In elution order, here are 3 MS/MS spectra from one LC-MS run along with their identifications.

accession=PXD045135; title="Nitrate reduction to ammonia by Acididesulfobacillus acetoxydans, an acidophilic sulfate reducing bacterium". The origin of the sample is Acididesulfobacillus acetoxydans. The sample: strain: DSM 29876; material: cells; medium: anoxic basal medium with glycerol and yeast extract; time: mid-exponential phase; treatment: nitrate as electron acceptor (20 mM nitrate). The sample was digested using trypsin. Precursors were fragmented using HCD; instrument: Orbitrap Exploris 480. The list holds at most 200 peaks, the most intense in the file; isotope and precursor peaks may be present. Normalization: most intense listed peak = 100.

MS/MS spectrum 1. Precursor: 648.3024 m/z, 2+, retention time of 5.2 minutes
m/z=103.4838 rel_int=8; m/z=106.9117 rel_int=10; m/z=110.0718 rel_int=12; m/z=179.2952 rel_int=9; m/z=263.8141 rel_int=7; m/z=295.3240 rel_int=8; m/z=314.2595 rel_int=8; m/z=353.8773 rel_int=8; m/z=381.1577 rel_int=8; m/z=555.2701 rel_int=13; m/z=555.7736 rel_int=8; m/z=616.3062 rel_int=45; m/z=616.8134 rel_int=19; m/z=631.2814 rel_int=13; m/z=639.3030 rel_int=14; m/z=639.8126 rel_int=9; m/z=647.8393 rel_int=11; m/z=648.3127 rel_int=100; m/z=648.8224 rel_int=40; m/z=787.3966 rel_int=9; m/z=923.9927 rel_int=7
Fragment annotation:
m/z 787.40: y7
m/z 555.27: y10 2+ +HGQ
m/z 381.16: b4
m/z 639.30: precursor-H2O 2+
m/z 110.07: Imm-H
m/z 555.77: y10 2+ M+1
Possible peptides:
  GEHGQGKNM(ox)HGK [0.90]

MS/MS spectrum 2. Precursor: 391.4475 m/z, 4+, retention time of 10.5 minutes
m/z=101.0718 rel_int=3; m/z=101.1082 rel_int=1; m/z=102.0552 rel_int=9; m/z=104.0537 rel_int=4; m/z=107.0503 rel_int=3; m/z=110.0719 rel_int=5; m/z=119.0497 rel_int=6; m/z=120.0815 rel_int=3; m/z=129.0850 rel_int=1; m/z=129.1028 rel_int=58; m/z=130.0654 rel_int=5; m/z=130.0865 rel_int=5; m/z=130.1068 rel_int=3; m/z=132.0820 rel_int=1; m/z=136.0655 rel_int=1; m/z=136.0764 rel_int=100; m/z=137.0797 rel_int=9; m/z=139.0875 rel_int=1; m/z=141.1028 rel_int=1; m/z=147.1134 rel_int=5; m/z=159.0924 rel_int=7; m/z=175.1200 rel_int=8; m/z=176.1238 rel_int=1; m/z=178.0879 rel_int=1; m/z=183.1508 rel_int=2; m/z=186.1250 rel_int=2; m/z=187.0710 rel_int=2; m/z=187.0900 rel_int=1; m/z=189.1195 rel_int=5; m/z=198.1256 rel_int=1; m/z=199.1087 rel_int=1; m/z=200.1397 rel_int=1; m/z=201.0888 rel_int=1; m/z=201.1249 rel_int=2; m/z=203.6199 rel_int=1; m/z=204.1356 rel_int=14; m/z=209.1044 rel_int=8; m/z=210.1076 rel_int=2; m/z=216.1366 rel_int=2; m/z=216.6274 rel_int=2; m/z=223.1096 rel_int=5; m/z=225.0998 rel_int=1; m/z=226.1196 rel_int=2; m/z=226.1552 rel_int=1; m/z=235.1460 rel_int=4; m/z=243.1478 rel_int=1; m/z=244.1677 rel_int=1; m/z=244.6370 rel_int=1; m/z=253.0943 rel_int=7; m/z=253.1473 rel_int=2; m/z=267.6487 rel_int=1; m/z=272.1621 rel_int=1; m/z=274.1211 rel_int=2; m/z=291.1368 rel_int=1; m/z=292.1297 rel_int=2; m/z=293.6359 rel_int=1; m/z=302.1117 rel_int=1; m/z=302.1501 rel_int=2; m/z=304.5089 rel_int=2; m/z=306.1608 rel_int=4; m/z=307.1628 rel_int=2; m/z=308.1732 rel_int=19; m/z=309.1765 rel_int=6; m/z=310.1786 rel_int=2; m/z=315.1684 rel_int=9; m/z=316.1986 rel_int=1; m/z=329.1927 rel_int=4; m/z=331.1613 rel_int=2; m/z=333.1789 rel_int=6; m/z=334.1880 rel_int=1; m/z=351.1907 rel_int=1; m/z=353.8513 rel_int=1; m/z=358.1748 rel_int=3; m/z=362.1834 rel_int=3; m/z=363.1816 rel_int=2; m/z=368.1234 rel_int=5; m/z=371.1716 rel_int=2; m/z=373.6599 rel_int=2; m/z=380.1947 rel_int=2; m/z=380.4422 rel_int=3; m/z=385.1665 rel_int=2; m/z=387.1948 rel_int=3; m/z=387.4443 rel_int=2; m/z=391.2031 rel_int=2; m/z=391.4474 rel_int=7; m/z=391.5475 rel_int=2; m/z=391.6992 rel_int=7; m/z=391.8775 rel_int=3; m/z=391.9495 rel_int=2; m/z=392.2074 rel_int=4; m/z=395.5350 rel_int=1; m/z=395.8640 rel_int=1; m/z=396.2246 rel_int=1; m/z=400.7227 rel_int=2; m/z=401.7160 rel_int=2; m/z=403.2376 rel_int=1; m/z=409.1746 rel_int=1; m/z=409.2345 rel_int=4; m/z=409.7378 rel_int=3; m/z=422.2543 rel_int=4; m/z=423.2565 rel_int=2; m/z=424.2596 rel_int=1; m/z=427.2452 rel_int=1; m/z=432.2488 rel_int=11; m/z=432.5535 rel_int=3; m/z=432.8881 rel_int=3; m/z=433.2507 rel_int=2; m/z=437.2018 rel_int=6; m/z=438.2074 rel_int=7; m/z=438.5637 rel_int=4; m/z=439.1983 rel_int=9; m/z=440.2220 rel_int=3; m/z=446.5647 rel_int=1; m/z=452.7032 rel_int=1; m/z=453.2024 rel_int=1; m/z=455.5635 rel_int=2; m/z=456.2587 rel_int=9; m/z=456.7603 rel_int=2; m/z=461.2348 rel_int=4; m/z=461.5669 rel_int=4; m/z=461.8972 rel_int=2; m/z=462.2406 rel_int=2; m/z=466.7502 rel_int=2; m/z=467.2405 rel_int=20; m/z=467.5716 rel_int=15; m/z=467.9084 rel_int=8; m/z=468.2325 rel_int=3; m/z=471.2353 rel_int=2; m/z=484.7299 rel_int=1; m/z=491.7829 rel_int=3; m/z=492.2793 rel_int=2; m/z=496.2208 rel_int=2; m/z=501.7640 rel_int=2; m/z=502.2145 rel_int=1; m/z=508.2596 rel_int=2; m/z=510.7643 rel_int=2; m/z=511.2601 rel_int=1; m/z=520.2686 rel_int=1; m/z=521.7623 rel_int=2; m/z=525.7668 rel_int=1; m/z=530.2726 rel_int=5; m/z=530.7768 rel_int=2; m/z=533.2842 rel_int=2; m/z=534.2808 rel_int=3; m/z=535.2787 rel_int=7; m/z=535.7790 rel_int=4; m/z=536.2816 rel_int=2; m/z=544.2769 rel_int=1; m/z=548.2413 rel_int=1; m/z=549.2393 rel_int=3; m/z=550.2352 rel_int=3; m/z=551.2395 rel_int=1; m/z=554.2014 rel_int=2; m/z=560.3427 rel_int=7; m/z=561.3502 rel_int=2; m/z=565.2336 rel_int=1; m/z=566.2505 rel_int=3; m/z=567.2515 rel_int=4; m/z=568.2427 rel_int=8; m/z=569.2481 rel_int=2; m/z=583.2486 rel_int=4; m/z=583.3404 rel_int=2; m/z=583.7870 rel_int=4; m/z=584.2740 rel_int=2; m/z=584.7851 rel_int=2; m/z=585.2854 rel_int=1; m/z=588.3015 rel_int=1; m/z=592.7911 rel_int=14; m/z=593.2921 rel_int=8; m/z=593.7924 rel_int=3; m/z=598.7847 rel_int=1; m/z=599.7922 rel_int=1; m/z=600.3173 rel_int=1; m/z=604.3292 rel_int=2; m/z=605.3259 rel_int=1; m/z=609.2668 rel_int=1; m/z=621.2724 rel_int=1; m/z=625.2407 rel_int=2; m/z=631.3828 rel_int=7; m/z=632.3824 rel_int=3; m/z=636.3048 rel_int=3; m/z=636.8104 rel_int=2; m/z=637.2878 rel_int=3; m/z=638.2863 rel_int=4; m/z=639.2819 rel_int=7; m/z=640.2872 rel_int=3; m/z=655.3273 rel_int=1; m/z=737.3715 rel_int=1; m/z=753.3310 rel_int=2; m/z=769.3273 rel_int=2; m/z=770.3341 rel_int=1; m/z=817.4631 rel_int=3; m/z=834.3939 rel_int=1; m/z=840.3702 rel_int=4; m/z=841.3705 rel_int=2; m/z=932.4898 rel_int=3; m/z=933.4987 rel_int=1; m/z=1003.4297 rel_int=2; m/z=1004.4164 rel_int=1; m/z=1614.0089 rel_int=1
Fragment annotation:
m/z 147.11: y1 +K
m/z 204.14: y2 +G
m/z 333.18: y3 +E
m/z 432.25: y4 +V
m/z 216.63: y4 2+
m/z 560.34: y5 +K
m/z 631.38: y6 +A
m/z 316.20: y6 2+
m/z 817.46: y7 +W
m/z 409.23: y7 2+
m/z 932.49: y8 +D
m/z 466.75: y8 2+
m/z 535.28: y9 2+ +H
m/z 592.79: y10 2+ +D
m/z 395.54: y10 3+
m/z 467.24: y12 3+ +SK
m/z 373.66: b6 2+
m/z 1003.43: b8 +WA
m/z 502.21: b8 2+
m/z 129.10: y1-H2O
m/z 130.09: y1-NH3
m/z 186.13: y2-H2O
m/z 315.17: y3-H2O
m/z 272.16: y5-NH3 2+
m/z 400.72: y7-NH3 2+
m/z 583.79: y10-H2O 2+
m/z 584.27: y10-NH3 2+
m/z 223.11: a2
m/z 387.19: precursor-NH3 4+
m/z 391.45: precursor 4+
m/z 187.07: internal EG
m/z 198.13: internal SK-H2O
m/z 200.14: internal AK
m/z 216.14: internal SK
m/z 225.10: internal DH-CO
m/z 253.09: internal DH
m/z 331.16: internal SKD
m/z 368.12: internal DHD
m/z 496.22: internal KDHD
m/z 554.20: internal DHDW
m/z 101.11: Imm-K
m/z 102.06: Imm-E
m/z 110.07: Imm-H
m/z 136.08: Imm-Y
m/z 159.09: Imm-W
m/z 130.11: y1-H2O M+1
m/z 137.08: Imm-Y M+1
m/z 387.44: precursor-NH3 4+ M+1
m/z 391.70: precursor 4+ M+1
m/z 391.95: precursor 4+ M+2
m/z 409.74: y7 2+ M+1
m/z 433.25: y4 M+1
m/z 467.57: y12 3+ M+1
m/z 467.91: y12 3+ M+2
m/z 535.78: y9 2+ M+1
m/z 536.28: y9 2+ M+2
m/z 561.35: y5 M+1
m/z 593.29: y10 2+ M+1
m/z 593.79: y10 2+ M+2
m/z 632.38: y6 M+1
m/z 933.50: y8 M+1
Possible peptides:
  YSKDHDWAKVEGK [0.99]
Likely co-fragmented peptide: AHVPQAEMMR/3 at m/z 390.53, with y1 175.12, b2 209.10, y2 306.16, b3 308.17, y3 437.20, b5 533.28, y5 637.29

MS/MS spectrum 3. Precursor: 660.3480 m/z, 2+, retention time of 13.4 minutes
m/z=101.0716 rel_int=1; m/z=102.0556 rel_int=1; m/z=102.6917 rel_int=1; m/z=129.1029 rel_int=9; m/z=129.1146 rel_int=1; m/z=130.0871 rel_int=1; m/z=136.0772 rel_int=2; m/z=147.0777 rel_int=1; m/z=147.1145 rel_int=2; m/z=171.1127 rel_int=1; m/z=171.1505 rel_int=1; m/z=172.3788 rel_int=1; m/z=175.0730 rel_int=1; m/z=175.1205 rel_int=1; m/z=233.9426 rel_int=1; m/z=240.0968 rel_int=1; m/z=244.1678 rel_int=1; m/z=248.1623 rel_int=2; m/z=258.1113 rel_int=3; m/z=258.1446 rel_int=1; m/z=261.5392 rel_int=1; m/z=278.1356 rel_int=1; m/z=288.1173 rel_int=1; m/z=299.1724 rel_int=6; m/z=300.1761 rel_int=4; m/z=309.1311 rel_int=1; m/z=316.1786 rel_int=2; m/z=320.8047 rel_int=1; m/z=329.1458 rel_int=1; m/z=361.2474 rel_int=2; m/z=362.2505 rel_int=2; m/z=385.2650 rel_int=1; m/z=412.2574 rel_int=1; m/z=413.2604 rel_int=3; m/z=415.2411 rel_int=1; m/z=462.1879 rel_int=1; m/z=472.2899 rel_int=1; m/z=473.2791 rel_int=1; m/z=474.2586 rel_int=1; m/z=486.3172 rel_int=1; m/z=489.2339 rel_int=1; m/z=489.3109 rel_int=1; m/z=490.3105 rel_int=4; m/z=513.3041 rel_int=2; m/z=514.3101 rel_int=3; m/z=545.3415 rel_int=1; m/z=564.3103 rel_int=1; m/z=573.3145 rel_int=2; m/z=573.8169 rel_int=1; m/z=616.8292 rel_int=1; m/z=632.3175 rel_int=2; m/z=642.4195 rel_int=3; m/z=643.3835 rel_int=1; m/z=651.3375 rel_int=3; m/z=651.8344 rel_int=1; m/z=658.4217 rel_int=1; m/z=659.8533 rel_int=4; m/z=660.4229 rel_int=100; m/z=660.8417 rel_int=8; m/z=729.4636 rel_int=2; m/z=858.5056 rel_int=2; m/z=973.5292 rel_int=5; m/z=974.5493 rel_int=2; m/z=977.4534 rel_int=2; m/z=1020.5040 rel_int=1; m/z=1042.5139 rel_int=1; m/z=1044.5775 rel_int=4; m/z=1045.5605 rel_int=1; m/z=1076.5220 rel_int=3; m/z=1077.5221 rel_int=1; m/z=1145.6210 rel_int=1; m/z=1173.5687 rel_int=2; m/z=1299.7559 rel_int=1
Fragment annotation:
m/z 147.11: y1 +K
m/z 545.34: y4 +RLE
m/z 658.42: y5 +L
m/z 729.46: y6 +A
m/z 858.51: y7 +E
m/z 973.53: y8 +D
m/z 1044.58: y9 +A
m/z 1145.62: y10 +T
m/z 573.31: y10 2+
m/z 616.83: y11 2+ +S
m/z 175.07: b2 +SS
m/z 462.19: b5 +TAD
m/z 1173.57: b11
m/z 129.10: y1-H2O
m/z 130.09: y1-NH3
m/z 258.14: y2-H2O
m/z 564.31: y10-H2O 2+
m/z 258.11: b3-H2O
m/z 329.15: b4-H2O
m/z 147.08: a2
m/z 651.34: precursor-H2O 2+
m/z 288.12: internal TAD
m/z 102.06: Imm-E
m/z 129.11: Imm-R
m/z 573.82: y10 2+ M+1
m/z 651.83: precursor-H2O 2+ M+1
Possible peptides:
  SSTADEALRLEK [0.99]